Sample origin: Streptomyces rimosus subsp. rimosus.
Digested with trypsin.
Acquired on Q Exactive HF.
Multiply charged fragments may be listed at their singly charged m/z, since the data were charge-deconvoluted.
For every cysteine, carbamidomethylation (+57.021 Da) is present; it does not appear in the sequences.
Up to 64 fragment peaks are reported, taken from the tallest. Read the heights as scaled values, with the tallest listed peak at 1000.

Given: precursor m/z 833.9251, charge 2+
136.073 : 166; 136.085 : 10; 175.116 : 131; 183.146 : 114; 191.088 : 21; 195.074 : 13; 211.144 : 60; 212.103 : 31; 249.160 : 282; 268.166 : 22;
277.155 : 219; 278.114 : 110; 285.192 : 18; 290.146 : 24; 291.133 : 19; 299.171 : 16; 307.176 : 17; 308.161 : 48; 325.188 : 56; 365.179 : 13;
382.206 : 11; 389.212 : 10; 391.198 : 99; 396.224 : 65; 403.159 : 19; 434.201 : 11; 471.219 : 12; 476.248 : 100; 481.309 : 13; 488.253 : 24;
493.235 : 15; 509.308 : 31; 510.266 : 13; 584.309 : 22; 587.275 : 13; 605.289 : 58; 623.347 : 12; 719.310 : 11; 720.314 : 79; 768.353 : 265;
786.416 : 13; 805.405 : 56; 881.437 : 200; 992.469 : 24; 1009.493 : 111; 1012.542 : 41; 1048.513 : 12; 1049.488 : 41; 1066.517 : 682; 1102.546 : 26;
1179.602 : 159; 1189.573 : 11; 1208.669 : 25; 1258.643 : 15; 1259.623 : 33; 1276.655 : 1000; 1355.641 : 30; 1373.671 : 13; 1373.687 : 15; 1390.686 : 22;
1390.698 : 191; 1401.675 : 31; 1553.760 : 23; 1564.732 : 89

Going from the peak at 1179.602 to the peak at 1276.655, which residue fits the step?
The match is proline (P): gap 97.053, residue mass 97.053.

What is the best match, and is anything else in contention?
#1 IYNPLGQIYESVDR [99%]

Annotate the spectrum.
1276.655 -> y11, 1066.517 -> y9, 249.160 -> a2, 768.353 -> y6, 277.155 -> b2, 881.437 -> y7, 1390.698 -> y12, 1179.602 -> y10, 1009.493 -> y8, 278.114 -> int. YN, 476.248 -> y4, 391.198 -> b3, 396.224 -> int. PLGQ, 211.144 -> int. PL, 605.289 -> y5, 325.188 -> int. NPL, 1049.488 -> y9-NH3, 1259.623 -> y11-NH3, 212.103 -> int. NP, 509.308 -> int. PLGQI, 992.469 -> y8-NH3, 290.146 -> y2, 488.253 -> b4, 1553.760 -> y13, 268.166 -> int. PLG, 584.309 -> b5-NH3, 299.171 -> int. LGQ, 1258.643 -> y11-H2O, 1373.671 -> y12-NH3, 786.416 -> b7, 587.275 -> y5-H2O, 1048.513 -> y9-H2O, 382.206 -> int. NPLG, 389.212 -> y3

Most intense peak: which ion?
m/z: 1276.655 | Ion: y11 | Description: the last 11 residues (PLGQIYESVDR), charge 1+